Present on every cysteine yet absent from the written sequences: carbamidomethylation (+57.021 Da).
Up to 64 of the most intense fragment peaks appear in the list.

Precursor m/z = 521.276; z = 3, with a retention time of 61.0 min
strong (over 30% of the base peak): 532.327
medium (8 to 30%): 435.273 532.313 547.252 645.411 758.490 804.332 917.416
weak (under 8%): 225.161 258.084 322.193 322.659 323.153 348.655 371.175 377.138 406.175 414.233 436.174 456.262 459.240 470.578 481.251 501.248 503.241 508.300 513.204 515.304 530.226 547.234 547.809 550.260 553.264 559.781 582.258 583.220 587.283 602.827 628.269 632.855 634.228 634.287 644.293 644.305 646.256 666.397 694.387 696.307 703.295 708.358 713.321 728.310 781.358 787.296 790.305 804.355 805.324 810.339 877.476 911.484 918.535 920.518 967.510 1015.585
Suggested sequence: IGFDNPCLLPIFR (almost certain, 99%)
Modified residues: only the fixed ones | Molecular formula: C73H112N18O18S | Calculated mass: 1560.8123 Da | Share of listed intensity explained: 56% | Bond coverage: 7 of 12 | Protein: GEVED domain-containing protein (D1632_15945, A0A3M7LAN5) | Location: 2782-2794 | Precursor neutral mass: 1560.806 Da | Residues the ladder does not order: I1-N5, F12-R13
Fragment assignments:
ion	m/z
y2	322.19
y3	435.27
y4	532.33
y5	645.41
y6	758.49
y7	918.54
y8	1015.59
y8++	508.30
b5	547.25
b6	644.31
b7	804.33
b8	917.42
y4-NH3	515.30
b5-NH3	530.23
b7-NH3	787.30
int(PCL)	371.18

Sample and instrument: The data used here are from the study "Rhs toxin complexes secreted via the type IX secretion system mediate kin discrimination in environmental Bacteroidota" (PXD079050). In terms of species, the sample is from Chryseobacterium nematophagum. Conditions of this sample: material: culture supernatant (secreted proteins); genotype: wild type; time: overnight culture; extract: TCA precipitation. Enzyme used for proteolysis: trypsin. The measurements were made on timsTOF HT.